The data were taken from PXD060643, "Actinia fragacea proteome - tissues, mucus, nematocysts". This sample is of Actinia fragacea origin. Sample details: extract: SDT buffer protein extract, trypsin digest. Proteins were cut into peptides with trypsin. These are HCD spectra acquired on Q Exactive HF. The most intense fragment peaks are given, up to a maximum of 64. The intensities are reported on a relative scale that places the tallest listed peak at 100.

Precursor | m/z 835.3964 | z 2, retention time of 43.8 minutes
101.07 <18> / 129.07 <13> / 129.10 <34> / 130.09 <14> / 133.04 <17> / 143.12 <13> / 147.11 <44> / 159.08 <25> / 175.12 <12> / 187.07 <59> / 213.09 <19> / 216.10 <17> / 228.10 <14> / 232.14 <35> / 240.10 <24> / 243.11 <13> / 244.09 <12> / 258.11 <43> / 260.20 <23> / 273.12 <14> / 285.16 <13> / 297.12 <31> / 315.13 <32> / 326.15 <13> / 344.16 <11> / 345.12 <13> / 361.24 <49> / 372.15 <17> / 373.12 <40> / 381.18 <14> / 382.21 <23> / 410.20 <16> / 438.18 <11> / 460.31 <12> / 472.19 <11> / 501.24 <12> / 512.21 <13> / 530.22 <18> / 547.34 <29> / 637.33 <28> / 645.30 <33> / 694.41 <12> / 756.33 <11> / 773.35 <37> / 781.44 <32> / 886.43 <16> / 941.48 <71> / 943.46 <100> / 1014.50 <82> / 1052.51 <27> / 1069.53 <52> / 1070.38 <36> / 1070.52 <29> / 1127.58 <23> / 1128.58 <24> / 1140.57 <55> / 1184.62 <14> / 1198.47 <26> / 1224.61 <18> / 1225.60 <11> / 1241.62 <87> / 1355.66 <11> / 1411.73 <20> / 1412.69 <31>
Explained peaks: 147.11 y1; 941.48 y8; 1069.53 y9; 1140.57 y10; 1241.62 y11; 1355.66 y12; 1412.69 y13; 187.07 b2; 258.11 b3; 315.13 b4; 530.22 b6; 129.10 y1-H2O; 130.09 y1-NH3; 1052.51 y9-NH3; 240.10 b3-H2O; 297.12 b4-H2O; 512.21 b6-H2O; 159.08 a2; 243.11 int. AGN; 273.12 int. GNT; 344.16 int. AGNT; 101.07 imm(Q)
Interpretation: DAAGNTAQC[+71.0371]SFSVTVK
Reliability: 0.65